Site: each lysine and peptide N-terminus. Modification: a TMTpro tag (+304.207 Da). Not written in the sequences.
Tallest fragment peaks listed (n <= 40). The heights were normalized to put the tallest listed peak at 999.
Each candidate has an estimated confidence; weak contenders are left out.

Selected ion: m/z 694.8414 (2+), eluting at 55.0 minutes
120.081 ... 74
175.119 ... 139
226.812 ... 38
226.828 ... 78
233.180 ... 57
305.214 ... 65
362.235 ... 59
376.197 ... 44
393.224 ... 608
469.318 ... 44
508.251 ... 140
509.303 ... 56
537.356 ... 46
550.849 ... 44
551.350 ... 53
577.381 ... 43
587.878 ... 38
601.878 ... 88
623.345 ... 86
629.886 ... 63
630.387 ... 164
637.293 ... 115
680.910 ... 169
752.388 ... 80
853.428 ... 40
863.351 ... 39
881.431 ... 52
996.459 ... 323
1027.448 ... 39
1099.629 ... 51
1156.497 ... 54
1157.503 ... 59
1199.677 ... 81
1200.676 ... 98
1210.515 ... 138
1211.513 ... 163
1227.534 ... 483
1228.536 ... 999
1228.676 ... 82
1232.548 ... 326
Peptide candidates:
1. GFNEEDFAR, 0.99
Monoisotopic mass: 1387.6693 Da; Bonds covered: 7 of 8
Peak assignments:
120.081 ... 74 "imm. F"
175.119 ... 139 "y1"
226.812 ... 38 "?"
226.828 ... 78 "?"
233.180 ... 57 "?"
305.214 ... 65 "whole tag"
362.235 ... 59 "b1"
376.197 ... 44 "y3-NH3"
393.224 ... 608 "y3"
469.318 ... 44 "?"
508.251 ... 140 "y4"
509.303 ... 56 "b2"
537.356 ... 46 "?"
550.849 ... 44 "?"
551.350 ... 53 "?"
577.381 ... 43 "?"
587.878 ... 38 "?"
601.878 ... 88 "?"
623.345 ... 86 "b3"
629.886 ... 63 "?"
630.387 ... 164 "?"
637.293 ... 115 "y5"
680.910 ... 169 "?"
752.388 ... 80 "b4"
853.428 ... 40 "?"
863.351 ... 39 "y7-NH3"
881.431 ... 52 "b5"
996.459 ... 323 "b6"
1027.448 ... 39 "y8"
1099.629 ... 51 "?"
1156.497 ... 54 "?"
1157.503 ... 59 "?"
1199.677 ... 81 "?"
1200.676 ... 98 "?"
1210.515 ... 138 "?"
1211.513 ... 163 "?"
1227.534 ... 483 "?"
1228.536 ... 999 "?"
1228.676 ... 82 "?"
1232.548 ... 326 "?"

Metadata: Proteolytic enzyme: trypsin. Instrument = Orbitrap Fusion Lumos.